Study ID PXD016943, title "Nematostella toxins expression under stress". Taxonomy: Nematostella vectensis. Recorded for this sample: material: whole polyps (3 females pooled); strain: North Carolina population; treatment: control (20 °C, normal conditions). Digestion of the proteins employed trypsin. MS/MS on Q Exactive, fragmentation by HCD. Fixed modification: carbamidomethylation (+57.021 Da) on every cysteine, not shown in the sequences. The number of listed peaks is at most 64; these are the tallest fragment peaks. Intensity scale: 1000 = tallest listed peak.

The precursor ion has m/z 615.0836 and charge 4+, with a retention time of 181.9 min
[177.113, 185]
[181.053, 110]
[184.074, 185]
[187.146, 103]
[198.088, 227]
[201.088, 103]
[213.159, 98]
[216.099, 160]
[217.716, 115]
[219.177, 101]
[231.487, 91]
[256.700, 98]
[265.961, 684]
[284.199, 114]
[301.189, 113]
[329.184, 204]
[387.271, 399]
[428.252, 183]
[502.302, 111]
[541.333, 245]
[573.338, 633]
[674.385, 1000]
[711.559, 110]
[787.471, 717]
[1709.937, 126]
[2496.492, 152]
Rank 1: GSALVILAEGAEEMEAVITADVLR
Assignment confidence: 90%
Close rivals: none close
Formula: C106H181N27O37S
Monoisotopic mass: 2456.2832 Da
Intensity explained: 68%
Bonds covered: 9 of 23
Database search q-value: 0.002
Protein match: DJ-1/PfpI domain-containing protein (NEMVEDRAFT_v1g190290, A7SJ12)
Residues: 7-30
Organism: Nematostella vectensis
Observed mass: 2456.305 Da
Order not shown by the fragments: G1-A3, L7-V17, V22-R24
Fragment matches:
  674.385 y6+
  787.471 y7+
  573.338 y5+
  387.271 y3+
  541.333 b6+
  198.088 b3-H2O+
  329.184 b4+
  428.252 b5+
  216.099 b3+
  284.199 int ALV
  301.189 a4+
  502.302 y4+
  201.088 int AE
  213.159 int LV